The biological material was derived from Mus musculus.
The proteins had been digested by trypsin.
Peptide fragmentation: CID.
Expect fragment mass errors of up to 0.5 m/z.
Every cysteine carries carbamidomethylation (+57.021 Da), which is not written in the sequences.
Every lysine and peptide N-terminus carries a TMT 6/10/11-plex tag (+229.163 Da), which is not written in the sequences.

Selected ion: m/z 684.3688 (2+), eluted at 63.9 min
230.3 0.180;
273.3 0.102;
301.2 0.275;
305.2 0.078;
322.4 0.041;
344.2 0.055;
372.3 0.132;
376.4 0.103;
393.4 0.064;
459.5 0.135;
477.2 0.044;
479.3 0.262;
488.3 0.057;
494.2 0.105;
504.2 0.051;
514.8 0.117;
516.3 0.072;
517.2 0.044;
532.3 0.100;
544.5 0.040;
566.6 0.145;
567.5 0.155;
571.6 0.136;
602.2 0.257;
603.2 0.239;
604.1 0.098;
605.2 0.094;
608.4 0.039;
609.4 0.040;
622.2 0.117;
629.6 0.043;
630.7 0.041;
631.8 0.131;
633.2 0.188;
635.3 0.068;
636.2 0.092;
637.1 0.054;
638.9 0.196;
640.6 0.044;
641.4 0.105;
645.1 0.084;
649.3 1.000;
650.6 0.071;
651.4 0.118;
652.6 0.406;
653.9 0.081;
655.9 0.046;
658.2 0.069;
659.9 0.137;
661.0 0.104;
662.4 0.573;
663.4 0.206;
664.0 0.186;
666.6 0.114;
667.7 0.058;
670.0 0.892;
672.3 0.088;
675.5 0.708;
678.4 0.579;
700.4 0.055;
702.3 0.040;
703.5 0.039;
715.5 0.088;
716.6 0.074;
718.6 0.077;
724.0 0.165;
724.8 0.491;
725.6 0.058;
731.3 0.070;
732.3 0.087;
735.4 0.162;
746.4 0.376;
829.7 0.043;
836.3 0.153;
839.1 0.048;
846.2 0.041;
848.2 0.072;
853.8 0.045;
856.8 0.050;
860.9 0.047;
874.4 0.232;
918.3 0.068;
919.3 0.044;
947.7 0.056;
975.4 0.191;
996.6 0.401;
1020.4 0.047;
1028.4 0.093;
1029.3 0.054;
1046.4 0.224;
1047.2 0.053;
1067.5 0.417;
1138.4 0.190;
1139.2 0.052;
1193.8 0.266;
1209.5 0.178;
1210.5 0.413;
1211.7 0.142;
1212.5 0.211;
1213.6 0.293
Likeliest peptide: AACTIQTAFR
How sure: 0.99
Molecular formula: C56[13C]4H99N16[15N]O17S
Monoisotopic mass: 1366.7230 Da
Neutral mass: 1366.723 Da
Residues the ladder does not order: F9-R10
Marked peaks: 494.2: y4 | 622.2: y5 | 735.4: y6 | 836.3: y7 | 996.6: y8 | 1067.5: y9 | 301.2: b1 | 532.3: b3 | 633.2: b4 | 746.4: b5 | 874.4: b6 | 975.4: b7 | 1046.4: b8 | 477.2: y4-NH3 | 1028.4: b8-H2O | 344.2: a2 | 504.2: a3 | 675.5: precursor-H2O²⁺ | 1029.3: b8-H2O iso1 | 1047.2: b8 iso1